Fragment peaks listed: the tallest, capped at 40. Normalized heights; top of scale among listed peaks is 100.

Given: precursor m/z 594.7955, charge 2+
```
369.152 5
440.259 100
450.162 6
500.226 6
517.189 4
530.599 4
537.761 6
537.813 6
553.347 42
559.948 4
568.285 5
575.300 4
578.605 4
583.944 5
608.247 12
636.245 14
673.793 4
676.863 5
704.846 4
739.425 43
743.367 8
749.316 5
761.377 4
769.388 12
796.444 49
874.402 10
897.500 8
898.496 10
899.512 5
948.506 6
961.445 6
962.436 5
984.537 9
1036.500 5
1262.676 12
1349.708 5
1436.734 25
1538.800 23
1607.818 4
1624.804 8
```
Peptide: CTSTGWIPAPR (99%)
Modifications: none | Formula: C52H81N15O15S | Calculated mass: 1187.5757 Da | Explained intensity: 57% | Backbone bonds with an ion: 6 of 10 | Protein match: Complement factor H (CFH, P08603) | Neutral mass: 1187.576 Da | Residues whose order the peaks leave open: C1-T2, P8-R11
Peaks accounted for: y4 = 440.259, b5 = 450.162, y5 = 553.347, a6 = 608.247, b6 = 636.245, y6 = 739.425, b7 = 749.316, y7 = 796.444, y8 = 897.500, y9 = 984.537

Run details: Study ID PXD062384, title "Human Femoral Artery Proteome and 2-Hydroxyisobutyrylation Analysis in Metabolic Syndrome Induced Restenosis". The sample was taken from Homo sapiens. Digestion enzyme: trypsin. Analysis was carried out on timsTOF Pro. Where isotope peaks gave a fragment's charge, it was converted to its singly charged m/z.